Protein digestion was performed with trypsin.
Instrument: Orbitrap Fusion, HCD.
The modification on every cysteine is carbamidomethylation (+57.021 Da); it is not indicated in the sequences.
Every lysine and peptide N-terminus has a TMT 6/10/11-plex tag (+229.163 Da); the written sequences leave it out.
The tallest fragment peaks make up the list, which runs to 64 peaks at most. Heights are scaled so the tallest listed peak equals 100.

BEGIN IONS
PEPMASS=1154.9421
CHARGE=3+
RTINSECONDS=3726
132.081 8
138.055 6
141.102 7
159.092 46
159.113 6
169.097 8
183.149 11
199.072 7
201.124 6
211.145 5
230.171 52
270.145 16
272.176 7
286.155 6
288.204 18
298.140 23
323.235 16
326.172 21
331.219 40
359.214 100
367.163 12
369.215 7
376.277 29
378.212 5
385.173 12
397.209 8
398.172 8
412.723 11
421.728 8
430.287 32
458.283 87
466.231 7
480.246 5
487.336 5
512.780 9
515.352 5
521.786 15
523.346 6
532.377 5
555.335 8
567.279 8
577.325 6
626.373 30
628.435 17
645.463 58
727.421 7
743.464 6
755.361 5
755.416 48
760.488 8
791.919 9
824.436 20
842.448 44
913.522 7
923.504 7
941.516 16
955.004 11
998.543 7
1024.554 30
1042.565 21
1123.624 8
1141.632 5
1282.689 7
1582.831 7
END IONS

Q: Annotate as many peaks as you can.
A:
376.28 y1
532.38 y2
645.46 y3
323.24 y3²⁺
760.49 y4
577.33 y7²⁺
1282.69 y8
1582.83 y11
791.92 y11²⁺
359.21 b1
458.28 b2
555.34 b3
626.37 b4
755.42 b5
842.45 b6
941.52 b7
1042.57 b8
1141.63 b9
515.35 y2-NH3
628.44 y3-NH3
743.46 y4-NH3
824.44 b6-H2O
923.50 b7-H2O
1024.55 b8-H2O
1123.62 b9-H2O
331.22 a1
430.29 a2
727.42 a5
913.52 a7
141.10 internal PA-CO
169.10 internal PA
183.15 internal PL-CO
201.12 internal VT
211.15 internal PL
286.16 internal VW
298.14 internal PAE
326.17 internal IDP
385.17 internal PAES
397.21 internal VPAE
159.09 immonium W
230.17 tag ion

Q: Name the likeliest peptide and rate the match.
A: EVPAESVTVWIDPLDATQEYTEDLRK
Assignment confidence: confident, 99%